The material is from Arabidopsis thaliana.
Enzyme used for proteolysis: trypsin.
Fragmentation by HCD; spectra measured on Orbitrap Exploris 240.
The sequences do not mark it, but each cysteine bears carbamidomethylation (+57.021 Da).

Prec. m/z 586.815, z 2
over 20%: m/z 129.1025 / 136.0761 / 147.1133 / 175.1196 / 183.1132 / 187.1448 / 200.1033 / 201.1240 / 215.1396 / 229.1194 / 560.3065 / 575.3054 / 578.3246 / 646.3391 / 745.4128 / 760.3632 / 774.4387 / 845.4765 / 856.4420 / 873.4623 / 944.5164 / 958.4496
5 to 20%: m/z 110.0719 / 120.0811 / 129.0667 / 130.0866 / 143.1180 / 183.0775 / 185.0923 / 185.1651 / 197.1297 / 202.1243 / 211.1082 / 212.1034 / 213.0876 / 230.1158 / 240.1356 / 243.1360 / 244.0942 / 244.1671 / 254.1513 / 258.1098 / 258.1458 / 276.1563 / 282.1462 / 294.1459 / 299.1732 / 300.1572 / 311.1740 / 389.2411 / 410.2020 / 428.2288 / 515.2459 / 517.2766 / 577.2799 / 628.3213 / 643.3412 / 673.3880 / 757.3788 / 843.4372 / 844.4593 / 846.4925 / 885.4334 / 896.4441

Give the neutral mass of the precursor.
The neutral mass is 1171.615 Da, from (m/z − 1.00728) × 2.

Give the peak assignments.
129.1025 y_1-H2O
130.0866 y_1-NH3
147.1133 y_1
201.1240 a_2
211.1082 b_2-H2O
229.1194 b_2
258.1098 internal-AGE
258.1458 y_2-H2O
276.1563 y_2
282.1462 b_3-H2O
299.1732 internal-VAQ
300.1572 b_3
389.2411 y_3
410.2020 b_4-H2O
428.2288 y_8-H2O++
575.3054 y_5
646.3391 y_6
745.4128 y_7
856.4420 y_8-NH3
873.4623 y_8
944.5164 y_9

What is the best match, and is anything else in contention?
EVAQVAGELQ(+0.98)K
Match confidence: 0.99